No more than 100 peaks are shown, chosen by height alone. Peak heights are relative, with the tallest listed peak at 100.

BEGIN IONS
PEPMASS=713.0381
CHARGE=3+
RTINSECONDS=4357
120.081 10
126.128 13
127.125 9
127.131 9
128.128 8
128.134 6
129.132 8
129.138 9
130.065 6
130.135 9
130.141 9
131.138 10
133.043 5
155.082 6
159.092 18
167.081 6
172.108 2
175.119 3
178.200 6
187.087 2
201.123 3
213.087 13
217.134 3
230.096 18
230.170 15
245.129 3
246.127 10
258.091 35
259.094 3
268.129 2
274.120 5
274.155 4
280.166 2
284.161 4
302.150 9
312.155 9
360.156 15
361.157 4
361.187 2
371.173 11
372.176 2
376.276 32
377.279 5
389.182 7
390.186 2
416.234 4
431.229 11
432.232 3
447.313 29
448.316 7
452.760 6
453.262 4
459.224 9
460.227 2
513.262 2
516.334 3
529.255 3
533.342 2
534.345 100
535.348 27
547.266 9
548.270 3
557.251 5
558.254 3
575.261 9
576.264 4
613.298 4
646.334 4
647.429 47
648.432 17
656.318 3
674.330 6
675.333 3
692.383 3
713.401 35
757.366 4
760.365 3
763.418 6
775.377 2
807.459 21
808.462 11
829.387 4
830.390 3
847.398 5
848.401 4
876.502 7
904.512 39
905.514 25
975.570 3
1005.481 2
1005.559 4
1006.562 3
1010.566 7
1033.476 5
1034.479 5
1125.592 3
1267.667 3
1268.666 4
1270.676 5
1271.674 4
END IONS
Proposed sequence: FPDVPGFSWVTPC[Carbamidomethyl]ISAK[TMT6plex]
Posterior probability: 99%
Modifications: carbamidomethylation on C13 and a TMT 6/10/11-plex tag on K17
Formula: C98[13C]4H150N21[15N]O26S
Mass error: +0.4 ppm
Cleavages seen: 14 of 16
Protein match: Arginase-1 (Arg1, Q61176)
Residues: 156-172
Observed mass: 2136.092 Da
Peak identities: [(120.081, "immonium F"), (126.128, "reporter"), (127.125, "reporter"), (127.131, "reporter"), (128.128, "reporter"), (128.134, "reporter"), (129.132, "reporter"), (129.138, "reporter"), (130.135, "reporter"), (130.141, "reporter"), (131.138, "reporter"), (133.043, "immonium C(cam)"), (155.082, "internal-PG"), (159.092, "immonium W"), (201.123, "internal-VT"), (213.087, "internal-PD"), (217.134, "a2"), (230.096, "internal-PC[Carbamidomethyl]-CO"), (230.170, "tag ion"), (245.129, "b2"), (258.091, "internal-PC[Carbamidomethyl]"), (259.094, "internal-PC[Carbamidomethyl] 13C"), (274.120, "internal-SW"), (302.150, "internal-PGF"), (312.155, "internal-PDV"), (360.156, "b3"), (361.157, "b3 13C"), (371.173, "internal-PC[Carbamidomethyl]I"), (372.176, "internal-PC[Carbamidomethyl]I 13C"), (376.276, "y1"), (377.279, "y1 13C"), (389.182, "internal-PGFS"), (390.186, "internal-PGFS 13C"), (431.229, "a4"), (432.232, "a4 13C"), (447.313, "y2"), (448.316, "y2 13C"), (452.760, "y6²⁺"), (453.262, "y6²⁺ 13C"), (459.224, "b4"), (460.227, "b4 13C"), (516.334, "y3-H2O"), (534.345, "y3"), (535.348, "y3 13C"), (575.261, "internal-PGFSW"), (576.264, "internal-PGFSW 13C"), (613.298, "b6"), (647.429, "y4"), (648.432, "y4 13C"), (674.330, "internal-PGFSWV"), (675.333, "internal-PGFSWV 13C"), (760.365, "b7"), (807.459, "y5"), (808.462, "y5 13C"), (829.387, "b8-H2O"), (830.390, "b8-H2O 13C"), (847.398, "b8"), (848.401, "b8 13C"), (904.512, "y6"), (905.514, "y6 13C"), (1005.481, "a9"), (1005.559, "y7"), (1006.562, "y7 13C"), (1033.476, "b9"), (1034.479, "b9 13C")]

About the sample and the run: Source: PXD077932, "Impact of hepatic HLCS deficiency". Taxonomy: Mus musculus. Proteolysis: trypsin. Fragmentation was carried out by HCD, with Orbitrap Fusion Lumos as the instrument.